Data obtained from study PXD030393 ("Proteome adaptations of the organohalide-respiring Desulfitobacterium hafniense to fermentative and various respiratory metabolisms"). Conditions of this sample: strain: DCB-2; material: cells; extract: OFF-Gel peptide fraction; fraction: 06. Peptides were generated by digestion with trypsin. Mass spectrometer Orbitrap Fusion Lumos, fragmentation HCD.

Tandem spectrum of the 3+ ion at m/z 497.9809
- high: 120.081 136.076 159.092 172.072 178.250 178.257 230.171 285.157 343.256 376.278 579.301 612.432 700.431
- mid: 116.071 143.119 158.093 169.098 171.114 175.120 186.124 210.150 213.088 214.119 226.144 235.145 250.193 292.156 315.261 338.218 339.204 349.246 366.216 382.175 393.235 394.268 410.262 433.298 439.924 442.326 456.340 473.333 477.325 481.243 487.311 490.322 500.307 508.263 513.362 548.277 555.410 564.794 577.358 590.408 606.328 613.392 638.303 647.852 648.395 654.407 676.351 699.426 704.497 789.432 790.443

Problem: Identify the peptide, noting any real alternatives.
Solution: (tmt)-YDAPILLTK(tmt)
Confidence in the match: very strong

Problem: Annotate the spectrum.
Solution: 136.08 [immonium Y]; 230.17 [tag ion]; 376.28 [y_1]; 393.24 [b_1]; 477.33 [y_2]; 508.26 [b_2]; 579.30 [b_3]; 590.41 [y_3]; 676.35 [b_4]; 789.43 [b_5]

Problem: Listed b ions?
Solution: b1, b2, b3, b4 and b5.

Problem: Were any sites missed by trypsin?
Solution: No.